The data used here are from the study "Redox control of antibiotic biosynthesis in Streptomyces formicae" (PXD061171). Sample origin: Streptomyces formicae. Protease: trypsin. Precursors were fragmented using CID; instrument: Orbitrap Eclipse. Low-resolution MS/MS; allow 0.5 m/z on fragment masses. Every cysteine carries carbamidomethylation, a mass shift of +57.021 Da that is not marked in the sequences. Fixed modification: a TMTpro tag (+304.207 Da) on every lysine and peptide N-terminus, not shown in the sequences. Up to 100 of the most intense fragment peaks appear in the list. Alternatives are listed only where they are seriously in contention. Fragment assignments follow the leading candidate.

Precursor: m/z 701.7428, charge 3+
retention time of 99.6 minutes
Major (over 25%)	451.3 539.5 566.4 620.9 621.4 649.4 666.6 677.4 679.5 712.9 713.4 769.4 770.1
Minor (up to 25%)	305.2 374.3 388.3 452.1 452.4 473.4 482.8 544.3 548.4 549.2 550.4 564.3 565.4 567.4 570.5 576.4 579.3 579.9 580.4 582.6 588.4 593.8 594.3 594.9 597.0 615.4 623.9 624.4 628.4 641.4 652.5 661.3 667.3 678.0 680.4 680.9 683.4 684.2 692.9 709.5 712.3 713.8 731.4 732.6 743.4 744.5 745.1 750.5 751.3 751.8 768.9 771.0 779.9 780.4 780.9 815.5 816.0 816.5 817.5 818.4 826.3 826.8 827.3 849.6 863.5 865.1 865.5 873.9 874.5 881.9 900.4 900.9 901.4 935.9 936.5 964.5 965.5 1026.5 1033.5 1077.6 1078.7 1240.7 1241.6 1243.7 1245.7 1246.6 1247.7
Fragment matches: 451.3 -> y1; 482.8 -> b6^2; 539.5 -> b7^2; 548.4 -> y2-H2O; 549.2 -> y2-H2O 13C; 566.4 -> y2; 567.4 -> y2 13C; 570.5 -> y7^2; 620.9 -> b8^2; 677.4 -> b9^2; 679.5 -> y3; 680.4 -> y3 13C; 712.9 -> b10^2; 750.5 -> y4; 751.3 -> y4 13C; 769.4 -> b11^2; 817.5 -> b5; 863.5 -> y5; 964.5 -> b6; 965.5 -> b6 13C; 1077.6 -> b7; 1078.7 -> b7 13C; 1240.7 -> b8; 1241.6 -> b8 13C
ID: NNNGLFLYLALDK
How sure: very likely
Mods: only the fixed ones
Theoretical neutral mass: 2102.2021 Da
Intensity explained: 46%
Source protein: Uncharacterized protein (KY5_3264, A0A291Q9I1)
Order not shown by the fragments: N1-L5